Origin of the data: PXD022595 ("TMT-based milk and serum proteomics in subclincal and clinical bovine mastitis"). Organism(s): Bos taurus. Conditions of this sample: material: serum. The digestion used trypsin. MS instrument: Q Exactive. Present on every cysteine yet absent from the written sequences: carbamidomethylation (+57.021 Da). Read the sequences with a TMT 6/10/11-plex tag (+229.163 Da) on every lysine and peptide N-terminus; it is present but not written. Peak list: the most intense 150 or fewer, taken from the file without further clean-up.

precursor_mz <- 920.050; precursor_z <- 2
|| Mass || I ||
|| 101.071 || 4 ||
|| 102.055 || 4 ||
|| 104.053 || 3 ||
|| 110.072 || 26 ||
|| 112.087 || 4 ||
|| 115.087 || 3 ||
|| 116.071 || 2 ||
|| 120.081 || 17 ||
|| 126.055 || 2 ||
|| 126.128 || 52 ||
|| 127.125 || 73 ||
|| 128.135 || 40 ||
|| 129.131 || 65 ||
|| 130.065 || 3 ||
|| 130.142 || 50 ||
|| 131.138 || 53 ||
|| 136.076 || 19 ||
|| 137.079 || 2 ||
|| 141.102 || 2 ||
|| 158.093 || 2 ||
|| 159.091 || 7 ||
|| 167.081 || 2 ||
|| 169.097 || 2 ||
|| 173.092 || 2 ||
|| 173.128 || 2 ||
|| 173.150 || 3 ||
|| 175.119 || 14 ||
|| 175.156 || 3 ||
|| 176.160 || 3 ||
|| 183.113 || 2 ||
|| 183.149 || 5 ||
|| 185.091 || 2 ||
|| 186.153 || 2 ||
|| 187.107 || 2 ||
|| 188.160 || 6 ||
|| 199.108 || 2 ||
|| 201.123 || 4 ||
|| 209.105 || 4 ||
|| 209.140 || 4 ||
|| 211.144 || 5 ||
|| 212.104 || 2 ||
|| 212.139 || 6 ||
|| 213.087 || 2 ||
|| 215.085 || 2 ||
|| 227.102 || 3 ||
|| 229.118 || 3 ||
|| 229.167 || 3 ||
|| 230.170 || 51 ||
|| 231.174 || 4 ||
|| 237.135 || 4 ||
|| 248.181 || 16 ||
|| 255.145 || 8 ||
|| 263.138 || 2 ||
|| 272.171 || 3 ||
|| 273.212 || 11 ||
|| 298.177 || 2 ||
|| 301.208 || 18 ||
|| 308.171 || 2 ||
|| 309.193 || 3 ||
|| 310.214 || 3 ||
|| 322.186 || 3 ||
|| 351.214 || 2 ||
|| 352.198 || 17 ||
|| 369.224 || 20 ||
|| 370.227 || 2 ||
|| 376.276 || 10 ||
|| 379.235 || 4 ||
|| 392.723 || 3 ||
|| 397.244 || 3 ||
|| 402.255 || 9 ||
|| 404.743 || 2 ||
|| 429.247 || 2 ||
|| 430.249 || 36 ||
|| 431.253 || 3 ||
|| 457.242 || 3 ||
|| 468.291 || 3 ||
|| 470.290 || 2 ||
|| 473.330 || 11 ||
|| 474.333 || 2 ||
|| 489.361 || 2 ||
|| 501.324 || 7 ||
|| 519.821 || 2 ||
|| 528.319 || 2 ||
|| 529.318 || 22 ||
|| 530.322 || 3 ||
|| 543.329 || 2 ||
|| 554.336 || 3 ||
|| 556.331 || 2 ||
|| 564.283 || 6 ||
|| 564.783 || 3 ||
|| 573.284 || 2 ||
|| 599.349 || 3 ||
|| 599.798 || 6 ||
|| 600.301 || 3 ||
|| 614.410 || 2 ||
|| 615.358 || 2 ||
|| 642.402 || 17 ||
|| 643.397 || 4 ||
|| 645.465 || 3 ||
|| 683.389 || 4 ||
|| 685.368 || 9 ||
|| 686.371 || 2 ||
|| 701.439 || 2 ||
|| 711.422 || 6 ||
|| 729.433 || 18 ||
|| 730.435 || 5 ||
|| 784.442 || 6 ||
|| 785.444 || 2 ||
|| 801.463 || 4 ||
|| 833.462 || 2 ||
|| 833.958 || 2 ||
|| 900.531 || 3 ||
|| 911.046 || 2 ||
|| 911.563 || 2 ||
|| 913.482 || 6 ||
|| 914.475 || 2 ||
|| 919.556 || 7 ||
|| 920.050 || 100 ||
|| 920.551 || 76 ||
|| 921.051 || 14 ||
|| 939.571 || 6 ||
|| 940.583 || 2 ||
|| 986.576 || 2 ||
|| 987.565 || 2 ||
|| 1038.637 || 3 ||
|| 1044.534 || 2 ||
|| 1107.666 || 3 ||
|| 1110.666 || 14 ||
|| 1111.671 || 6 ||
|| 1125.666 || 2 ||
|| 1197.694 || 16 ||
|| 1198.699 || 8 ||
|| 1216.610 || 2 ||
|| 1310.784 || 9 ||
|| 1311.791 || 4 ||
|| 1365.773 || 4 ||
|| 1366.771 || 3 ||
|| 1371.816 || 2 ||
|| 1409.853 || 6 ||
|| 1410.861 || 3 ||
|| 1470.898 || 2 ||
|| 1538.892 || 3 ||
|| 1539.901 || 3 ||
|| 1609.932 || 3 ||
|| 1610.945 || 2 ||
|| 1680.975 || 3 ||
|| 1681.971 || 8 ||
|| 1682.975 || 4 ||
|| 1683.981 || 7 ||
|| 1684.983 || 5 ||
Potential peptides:
#1 AEVLSPIVSVFVPPR, 0.99
Mods: only the fixed ones; Calculated mass: 1838.0869 Da; Share of listed intensity explained: 76%; Bond coverage: 13 of 14; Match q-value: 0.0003
Fragment annotation:
175.119 → y1+
272.171 → y2+
369.224 → y3+
468.291 → y4+
615.358 → y5+
801.463 → y7+
900.531 → y8+
1110.666 → y10+
1197.694 → y11+
599.349 → y11++
1310.784 → y12+
1409.853 → y13+
1538.892 → y14+
301.208 → b1+
430.249 → b2+
529.318 → b3+
642.402 → b4+
729.433 → b5+
939.571 → b7+
1038.637 → b8+
1125.666 → b9+
1371.816 → b11+
158.093 → y1-NH3+
255.145 → y2-NH3+
351.214 → y3-H2O+
352.198 → y3-NH3+
784.442 → y7-NH3+
392.723 → y7-NH3++
711.422 → b5-H2O+
1107.666 → b9-H2O+
273.212 → a1+
402.255 → a2+
501.324 → a3+
614.410 → a4+
701.439 → a5+
911.046 → prec-H2O++
920.050 → prec++
167.081 → internal SP-H2O
169.097 → internal VS-H2O
173.128 → internal LS-CO
183.113 → internal LS-H2O
183.149 → internal PI-CO
185.091 → internal SP
187.107 → internal VS
201.123 → internal LS
211.144 → internal PI
229.118 → internal EV
298.177 → internal LSP
310.214 → internal PIV
397.244 → internal VLSP
102.055 → imm. E
112.087 → imm. R-NH3
120.081 → imm. F
230.170 → intact tag
126.128 → tag reporter
127.125 → tag reporter
128.135 → tag reporter
129.131 → tag reporter
130.142 → tag reporter
131.138 → tag reporter
231.174 → intact tag iso1
370.227 → y3+ iso1
431.253 → b2+ iso1
530.322 → b3+ iso1
730.435 → b5+ iso1
785.444 → y7-NH3+ iso1
920.551 → prec++ iso1
921.051 → prec++ iso2
1111.671 → y10+ iso1
1198.699 → y11+ iso1
1311.791 → y12+ iso1
1410.861 → y13+ iso1
1539.901 → y14+ iso1